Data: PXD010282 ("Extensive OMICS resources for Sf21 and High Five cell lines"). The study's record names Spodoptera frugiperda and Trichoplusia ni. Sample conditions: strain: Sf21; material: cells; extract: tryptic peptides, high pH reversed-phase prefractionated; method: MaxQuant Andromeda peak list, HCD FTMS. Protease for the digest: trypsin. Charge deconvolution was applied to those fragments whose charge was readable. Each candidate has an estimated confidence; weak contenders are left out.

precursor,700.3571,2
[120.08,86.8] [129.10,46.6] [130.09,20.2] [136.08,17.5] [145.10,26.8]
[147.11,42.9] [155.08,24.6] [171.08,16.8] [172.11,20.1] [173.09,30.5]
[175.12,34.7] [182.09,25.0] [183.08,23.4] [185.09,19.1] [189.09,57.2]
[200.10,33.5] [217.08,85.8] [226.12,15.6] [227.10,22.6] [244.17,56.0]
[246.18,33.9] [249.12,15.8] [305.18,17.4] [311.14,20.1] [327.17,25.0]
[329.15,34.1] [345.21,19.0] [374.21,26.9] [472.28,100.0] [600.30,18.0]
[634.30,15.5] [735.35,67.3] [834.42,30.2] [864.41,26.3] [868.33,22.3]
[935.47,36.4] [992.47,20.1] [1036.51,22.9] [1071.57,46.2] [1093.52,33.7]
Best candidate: QAEPSTSNIPEVK
Certainty: high, 90%
Mods: none
Share of listed intensity explained: 35%
Bond coverage: 5 of 12
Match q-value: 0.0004
Source protein: Uncharacterized protein LOC118272067 isoform X1 (LOC118272067, A0A9R0EUK9)
Taxon: Spodoptera frugiperda
Precursor neutral mass: 1398.700 Da
Peaks accounted for: 129.10 [y1-H2O], 130.09 [y1-NH3], 147.11 [y1], 172.11 [a2], 182.09 [b2-H2O], 183.08 [b2-NH3], 200.10 [b2], 246.18 [y2], 311.14 [b3-H2O], 329.15 [b3], 472.28 [y4], 600.30 [internal PSTSNI], 1071.57 [y10]